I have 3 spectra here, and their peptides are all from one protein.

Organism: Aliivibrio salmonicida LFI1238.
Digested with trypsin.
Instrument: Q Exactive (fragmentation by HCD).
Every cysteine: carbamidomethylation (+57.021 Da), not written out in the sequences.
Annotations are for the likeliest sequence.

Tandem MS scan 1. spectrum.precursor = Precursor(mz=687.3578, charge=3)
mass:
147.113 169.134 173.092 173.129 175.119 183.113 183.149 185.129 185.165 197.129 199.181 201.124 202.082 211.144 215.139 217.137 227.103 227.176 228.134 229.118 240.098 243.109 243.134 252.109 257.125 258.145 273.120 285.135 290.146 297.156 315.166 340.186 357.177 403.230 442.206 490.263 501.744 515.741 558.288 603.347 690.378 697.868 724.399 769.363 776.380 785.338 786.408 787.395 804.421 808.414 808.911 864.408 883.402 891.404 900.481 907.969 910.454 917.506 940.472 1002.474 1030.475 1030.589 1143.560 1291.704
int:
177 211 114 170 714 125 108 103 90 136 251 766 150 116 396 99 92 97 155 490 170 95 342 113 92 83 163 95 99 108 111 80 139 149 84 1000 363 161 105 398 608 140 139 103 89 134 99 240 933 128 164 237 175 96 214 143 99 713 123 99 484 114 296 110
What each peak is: 175.12 [y1], 290.15 [y2], 403.23 [y3], 490.26 [y4], 603.35 [y5], 690.38 [y6], 804.42 [y7], 917.51 [y8], 1030.59 [y9], 1291.70 [y11], 229.12 [b2], 357.18 [b3], 769.36 [b6], 883.40 [b7], 442.21 [b7++], 1030.48 [b8], 515.74 [b8++], 1143.56 [b9], 273.12 [y2-NH3], 786.41 [y7-H2O], 787.40 [y7-NH3], 900.48 [y8-NH3], 907.97 [y15-NH3++], 201.12 [a2], 1002.47 [a8], 199.18 [int. IL-CO], 202.08 [int. NS], 227.18 [int. IL], 228.13 [int. LN], 252.11 [int. HN], 257.13 [int. QQ], 285.14 [int. FH], 297.16 [int. LNS-H2O], 315.17 [int. LNS]
Assignment: VEQQFHNFILNSISLDR
Match confidence: high, 99%
Runners-up: none

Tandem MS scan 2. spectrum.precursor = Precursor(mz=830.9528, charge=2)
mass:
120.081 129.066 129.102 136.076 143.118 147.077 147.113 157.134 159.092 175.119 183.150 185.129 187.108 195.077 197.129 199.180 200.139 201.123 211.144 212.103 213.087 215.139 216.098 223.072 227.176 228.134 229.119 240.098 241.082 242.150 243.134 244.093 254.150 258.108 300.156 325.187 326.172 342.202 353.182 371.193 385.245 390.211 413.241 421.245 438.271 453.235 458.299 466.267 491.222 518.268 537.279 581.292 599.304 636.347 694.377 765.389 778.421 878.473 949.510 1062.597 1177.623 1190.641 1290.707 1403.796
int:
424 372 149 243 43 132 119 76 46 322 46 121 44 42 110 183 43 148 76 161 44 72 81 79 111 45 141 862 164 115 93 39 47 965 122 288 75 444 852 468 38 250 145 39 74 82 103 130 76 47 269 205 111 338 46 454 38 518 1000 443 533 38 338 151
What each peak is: 175.12 [y1], 390.21 [y3], 537.28 [y4], 636.35 [y5], 765.39 [y6], 878.47 [y7], 949.51 [y8], 1062.60 [y9], 1177.62 [y10], 1290.71 [y11], 1403.80 [y12], 258.11 [b2], 371.19 [b3], 599.30 [b5], 240.10 [b2-H2O], 241.08 [b2-NH3], 353.18 [b3-H2O], 466.27 [b4-H2O], 581.29 [b5-H2O], 694.38 [b6-H2O], 157.13 [int. IA-CO], 185.13 [int. IA], 199.18 [int. LL-CO], 201.12 [int. LD-CO], 215.14 [int. IE-CO], 216.10 [int. SQ], 227.18 [int. LL], 229.12 [int. LD], 242.15 [int. QL], 243.13 [int. IE], 300.16 [int. DIA], 342.20 [int. LLD], 413.24 [int. LDIA], 120.08 [imm F]
Assignment: EQLLDIAIEVFSQR
Match confidence: high, 99%
Runners-up: none

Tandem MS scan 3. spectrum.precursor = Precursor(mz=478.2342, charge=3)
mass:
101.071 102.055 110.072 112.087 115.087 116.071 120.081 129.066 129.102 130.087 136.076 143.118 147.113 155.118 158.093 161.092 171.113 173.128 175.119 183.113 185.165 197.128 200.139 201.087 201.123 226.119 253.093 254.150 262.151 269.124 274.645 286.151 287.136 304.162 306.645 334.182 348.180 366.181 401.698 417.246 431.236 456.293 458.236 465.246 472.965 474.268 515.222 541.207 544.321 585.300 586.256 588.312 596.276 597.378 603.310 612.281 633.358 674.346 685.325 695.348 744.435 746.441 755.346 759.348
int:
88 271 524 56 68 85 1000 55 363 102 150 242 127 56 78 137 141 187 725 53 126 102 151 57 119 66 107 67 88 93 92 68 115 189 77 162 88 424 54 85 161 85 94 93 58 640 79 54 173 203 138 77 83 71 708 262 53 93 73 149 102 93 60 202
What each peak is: 175.12 [y1], 304.16 [y2], 417.25 [y3], 474.27 [y4], 603.31 [y5], 674.35 [y6], 465.25 [b4], 612.28 [b5], 306.65 [b5++], 759.35 [b6], 158.09 [y1-NH3], 286.15 [y2-H2O], 287.14 [y2-NH3], 585.30 [y5-H2O], 695.35 [b6-CH4SO], 185.17 [a2], 143.12 [int. GI-CO], 171.11 [int. GI], 201.09 [int. AE], 253.09 [int. HD], 102.06 [imm E], 110.07 [imm H], 112.09 [imm R-NH3], 120.08 [imm F]
Assignment: VIHDM(ox)FAEGIER
Match confidence: high, 99%
Runners-up: none
Probable co-eluting peptide: NRDEAVSLLQQR, charge 3, m/z 476.92; its peaks: 431.24 [y3], 515.22 [b4], 544.32 [y4], 586.26 [b5], 685.33 [b6], 744.44 [y6]

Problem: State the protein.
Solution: HTH-type luminescence regulator LitR (litR, B6ELF1).

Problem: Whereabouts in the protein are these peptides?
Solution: EQLLDIAIEVFSQR (19-32), VEQQFHNFILNSISLDR (71-87), VIHDMFAEGIER (139-150).

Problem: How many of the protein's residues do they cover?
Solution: In residues: 43 of 201, or 21%.